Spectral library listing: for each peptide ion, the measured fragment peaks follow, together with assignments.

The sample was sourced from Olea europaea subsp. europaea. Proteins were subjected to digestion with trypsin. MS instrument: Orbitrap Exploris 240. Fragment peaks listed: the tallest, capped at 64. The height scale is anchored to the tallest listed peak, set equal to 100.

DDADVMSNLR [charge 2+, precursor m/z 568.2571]
peak 120.08 I=43
peak 129.10 I=12
peak 130.09 I=5
peak 136.04 I=19
peak 136.08 I=8
peak 143.08 I=49
peak 147.11 I=14
peak 154.05 I=38
peak 171.08 I=6
peak 175.12 I=7 y1
peak 183.15 I=5
peak 185.06 I=9
peak 191.08 I=42
peak 193.08 I=8
peak 200.04 I=11
peak 203.07 I=12 a2
peak 204.13 I=15
peak 211.14 I=13
peak 212.14 I=5
peak 218.05 I=5
peak 219.08 I=40
peak 221.08 I=6
peak 231.06 I=24 b2
peak 235.07 I=49
peak 237.07 I=6
peak 258.15 I=7
peak 292.13 I=13
peak 301.19 I=100
peak 302.10 I=8 b3
peak 329.68 I=7
peak 334.14 I=5
peak 358.18 I=12
peak 369.21 I=5
peak 384.22 I=6
peak 417.12 I=10 b4
peak 432.23 I=6
peak 489.28 I=12 y4
peak 594.36 I=5
peak 595.37 I=7
peak 599.31 I=5
peak 620.32 I=35 y5
peak 642.37 I=7
peak 643.37 I=10
peak 658.36 I=11
peak 659.36 I=18
peak 674.37 I=5
peak 702.41 I=8
peak 719.39 I=18 y6
peak 745.42 I=7
peak 753.43 I=7
peak 800.43 I=7
peak 801.46 I=10
peak 802.43 I=8
peak 816.43 I=8
peak 817.43 I=12
peak 818.44 I=5
peak 834.40 I=15 y7
peak 835.42 I=5
peak 899.50 I=6
peak 900.51 I=10
peak 901.49 I=7
peak 905.46 I=9 y8
peak 916.50 I=6
peak 917.49 I=5
How sure: 99%

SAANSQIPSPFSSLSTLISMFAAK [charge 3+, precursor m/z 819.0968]
peak 120.08 I=74 F immonium
peak 128.05 I=16
peak 129.10 I=22 y1-18
peak 130.09 I=17 y1-17
peak 131.08 I=16 a2
peak 136.08 I=23
peak 147.11 I=19 y1
peak 159.08 I=35 b2
peak 173.13 I=25
peak 185.09 I=17 int PS
peak 201.12 I=26 y2-17
peak 211.14 I=16 int IP
peak 216.10 I=35 int SQ
peak 217.13 I=34 int PF-28
peak 218.15 I=18 y2
peak 226.80 I=23
peak 230.11 I=28 b3
peak 245.13 I=25 int PF
peak 289.19 I=27 y3
peak 332.16 I=30 int SPF
peak 333.46 I=15
peak 401.18 I=21 int ANSQ
peak 436.26 I=33 y4
peak 466.85 I=17
peak 514.25 I=23
peak 516.25 I=17 int PSPFS
peak 525.21 I=14
peak 541.24 I=19 b6-18
peak 559.25 I=23 b6
peak 567.29 I=16 y5
peak 585.28 I=21
peak 586.29 I=22
peak 654.33 I=96 y6
peak 655.32 I=79
peak 656.31 I=20
peak 672.34 I=56 b7
peak 698.35 I=15
peak 767.41 I=100 y7
peak 880.50 I=31 y8
peak 981.54 I=35 y9
peak 1033.56 I=20
peak 1068.57 I=78 y10
peak 1069.58 I=40
peak 1217.04 I=18
peak 1244.64 I=36
peak 1355.74 I=18 y13
peak 2398.13 I=18
How sure: 99%

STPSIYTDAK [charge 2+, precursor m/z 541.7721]
peak 120.08 I=100
peak 126.68 I=24
peak 129.10 I=31 y1-18
peak 136.08 I=67 Y immonium
peak 143.08 I=42
peak 144.84 I=27
peak 147.11 I=34 y1
peak 157.10 I=44 int PS-28
peak 161.09 I=37 a2
peak 167.08 I=23 int PS-18
peak 175.12 I=39
peak 185.09 I=27 int PS
peak 189.09 I=34 b2
peak 218.15 I=49 y2
peak 244.17 I=29
peak 249.12 I=32
peak 447.73 I=63 y8^2
peak 491.22 I=33
peak 597.29 I=31 y5
peak 638.29 I=36
peak 710.37 I=32 y6
peak 797.40 I=67 y7
peak 824.90 I=27
peak 894.45 I=36 y8
How sure: 99%

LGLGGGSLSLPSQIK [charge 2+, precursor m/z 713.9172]
peak 120.08 I=44
peak 129.10 I=17 y1-18
peak 130.09 I=12 y1-17
peak 130.75 I=6
peak 136.08 I=33
peak 143.12 I=35 a2
peak 147.11 I=23 y1
peak 148.96 I=7
peak 161.09 I=6
peak 171.11 I=52 b2
peak 171.15 I=45
peak 173.13 I=11
peak 175.12 I=8
peak 199.14 I=60
peak 201.12 I=10
peak 203.90 I=7
peak 221.07 I=9
peak 226.00 I=8
peak 226.81 I=10
peak 228.13 I=8 int GLG
peak 229.12 I=7
peak 268.17 I=16
peak 289.14 I=7
peak 301.19 I=10
peak 313.15 I=9 int PSQ
peak 340.16 I=8
peak 346.21 I=26
peak 353.22 I=8
peak 369.06 I=33
peak 373.07 I=11
peak 401.07 I=100
peak 451.19 I=7
peak 462.24 I=15
peak 516.13 I=63
peak 532.77 I=21
peak 561.30 I=9
peak 572.34 I=64 y5
peak 574.68 I=7
peak 597.29 I=7
peak 599.20 I=26
peak 648.25 I=8
peak 685.43 I=15 y6
peak 703.36 I=11
peak 720.33 I=8
peak 733.89 I=8
peak 772.46 I=26 y7
peak 795.40 I=10
peak 866.43 I=20
peak 885.53 I=13 y8
peak 967.48 I=15
peak 972.57 I=14 y9
peak 1064.54 I=39
peak 1068.51 I=13
peak 1086.61 I=11 y11
peak 1143.63 I=31 y12
peak 1144.66 I=10
peak 1155.52 I=10
How sure: 99%

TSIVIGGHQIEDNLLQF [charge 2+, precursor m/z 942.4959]
peak 120.08 I=55 F immonium
peak 129.10 I=17
peak 131.12 I=18
peak 136.08 I=56
peak 138.06 I=18
peak 159.09 I=15
peak 166.09 I=30 y1
peak 169.13 I=31
peak 173.13 I=24
peak 175.12 I=40
peak 189.09 I=20 b2
peak 191.09 I=17
peak 197.13 I=22
peak 200.14 I=14
peak 201.12 I=42
peak 204.09 I=15
peak 219.08 I=26
peak 226.81 I=14
peak 228.13 I=21 int IGG
peak 229.12 I=15
peak 230.08 I=14
peak 231.11 I=27
peak 242.15 I=65
peak 268.17 I=15
peak 276.13 I=94 y2-18
peak 277.12 I=100 y2-17
peak 284.16 I=69 b3-18
peak 294.14 I=50 y2
peak 302.17 I=34 b3
peak 373.24 I=16 a4
peak 401.24 I=48 b4
peak 493.25 I=15
peak 599.32 I=30
peak 657.41 I=15
peak 683.35 I=15
peak 737.32 I=14
peak 739.38 I=17 b14^2
peak 739.88 I=19 b14^2 13C
peak 765.43 I=15 b8
peak 850.41 I=18
peak 851.37 I=34
peak 852.36 I=15
peak 893.49 I=30 b9
peak 964.45 I=40
peak 1006.57 I=36 b10
peak 1007.56 I=19
peak 1017.48 I=15
peak 1035.52 I=14
peak 1043.53 I=28
peak 1063.52 I=15
peak 1077.53 I=28
peak 1135.62 I=20 b11
peak 1136.60 I=15
peak 1177.60 I=28
peak 1248.61 I=15
peak 1250.64 I=34 b12
peak 1354.71 I=21
peak 1364.66 I=56 b13
peak 1365.67 I=65 b13 13C
peak 1449.78 I=19 a14
peak 1450.74 I=14
peak 1477.77 I=45 b14
peak 1590.80 I=18
peak 1591.86 I=32
How sure: 99%